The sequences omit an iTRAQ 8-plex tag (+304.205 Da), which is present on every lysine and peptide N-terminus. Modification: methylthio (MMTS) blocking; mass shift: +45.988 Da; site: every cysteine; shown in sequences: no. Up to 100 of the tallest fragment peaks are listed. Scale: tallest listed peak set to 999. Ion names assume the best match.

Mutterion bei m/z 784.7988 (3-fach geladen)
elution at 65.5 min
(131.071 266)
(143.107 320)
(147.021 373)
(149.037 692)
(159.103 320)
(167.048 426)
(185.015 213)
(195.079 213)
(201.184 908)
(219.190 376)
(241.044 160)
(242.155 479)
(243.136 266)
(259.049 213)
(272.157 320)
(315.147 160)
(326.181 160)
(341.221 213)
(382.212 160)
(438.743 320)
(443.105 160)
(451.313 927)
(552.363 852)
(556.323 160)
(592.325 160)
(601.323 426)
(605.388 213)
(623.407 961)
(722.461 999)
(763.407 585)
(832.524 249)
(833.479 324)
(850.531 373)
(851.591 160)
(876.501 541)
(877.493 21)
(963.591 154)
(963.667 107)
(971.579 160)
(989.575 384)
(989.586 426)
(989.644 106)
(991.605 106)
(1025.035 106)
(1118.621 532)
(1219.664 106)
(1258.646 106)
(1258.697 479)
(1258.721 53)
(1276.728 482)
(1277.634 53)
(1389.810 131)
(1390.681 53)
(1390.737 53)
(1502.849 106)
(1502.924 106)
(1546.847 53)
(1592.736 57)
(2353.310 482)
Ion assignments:
  451.313 y1
  552.363 y2
  623.407 y3
  722.461 y4
  850.531 y5
  763.407 b4
  876.501 b5
  989.586 b6
  1118.621 b7
  1219.664 b8
  1502.849 b11
  605.388 y3-H2O
  832.524 y5-H2O
  971.579 b6-H2O
  1258.697 b9-H2O
  272.157 int. TGL
Leading candidate: TVEELLETGLIQVATK
Certainty: 0.99
Other candidates: none
Mods: only the fixed ones
Elemental formula: C91[13C]14H182N24[15N]2O33
Explained intensity: 43%
Bonds covered: 10 of 15
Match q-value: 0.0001
Protein match: Kinectin (KTN1, Q86UP2)
Protein's organism: Homo sapiens
Residues whose order the peaks leave open: T1-E4, G9-I11

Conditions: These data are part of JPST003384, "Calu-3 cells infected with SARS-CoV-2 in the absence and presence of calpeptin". The specimen is from Homo sapiens. Recorded for this sample: strain: Calu-3; material: cells. Proteolysis: trypsin. Note that the instrument was TripleTOF 5600.